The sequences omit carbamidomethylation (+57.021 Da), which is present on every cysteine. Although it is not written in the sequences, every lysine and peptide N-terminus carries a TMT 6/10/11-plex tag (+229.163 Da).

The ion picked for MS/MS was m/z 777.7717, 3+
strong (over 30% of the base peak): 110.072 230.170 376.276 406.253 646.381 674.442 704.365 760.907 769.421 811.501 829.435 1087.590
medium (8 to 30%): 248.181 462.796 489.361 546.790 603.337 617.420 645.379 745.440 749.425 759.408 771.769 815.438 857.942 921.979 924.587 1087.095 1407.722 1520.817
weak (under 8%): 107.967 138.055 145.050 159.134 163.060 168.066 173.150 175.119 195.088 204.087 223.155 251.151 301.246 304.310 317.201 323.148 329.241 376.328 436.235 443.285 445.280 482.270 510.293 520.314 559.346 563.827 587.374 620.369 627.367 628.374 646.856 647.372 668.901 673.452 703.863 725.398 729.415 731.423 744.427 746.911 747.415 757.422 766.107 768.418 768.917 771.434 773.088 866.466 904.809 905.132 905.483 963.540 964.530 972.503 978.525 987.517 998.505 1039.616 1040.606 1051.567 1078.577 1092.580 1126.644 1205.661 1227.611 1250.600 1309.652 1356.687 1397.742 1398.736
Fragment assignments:
376.276  y1+ +K
489.361  y2+ +L
617.420  y3+ +Q
674.442  y4+ +G
811.501  y5+ +H
406.253  y5++
924.587  y6+ +L
462.796  y6++
1039.616  y7+ +D
520.314  y7++
1126.644  y8+ +S
563.827  y8++
620.369  y9++ +L
317.201  b1+ +S
963.540  b4+ +KCE
482.270  b4++
1092.580  b5+ +E
546.790  b5++
1205.661  b6+ +L
603.337  b6++
646.856  b7++ +S
1407.722  b8+ +D
704.365  b8++
1520.817  b9+ +L
760.907  b9++
829.435  b10++ +H
857.942  b11++ +G
921.979  b12++ +Q
978.525  b13++ +L
771.769  p-H2O+++
195.088  int. HG
223.155  int. LH-CO
251.151  int. LH
323.148  int. HGQ
436.235  int. LHGQ
110.072  immonium H
230.170  intact tag
Assignment: SKCEELSDLHGQLK
ID confidence: high
Mass error: +2.6 ppm; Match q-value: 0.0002; Precursor neutral mass: 2330.293 Da; Residues whose order the peaks leave open: K2-E4

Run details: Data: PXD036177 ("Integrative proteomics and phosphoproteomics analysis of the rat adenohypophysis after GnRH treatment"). The material is from Rattus norvegicus. Experimental condition: material: adenohypophysis; multiplexed conditions: negative control and GnRH (gonadorelin) treated. Digestion enzyme: trypsin. Run on Q Exactive HF, fragmented with HCD.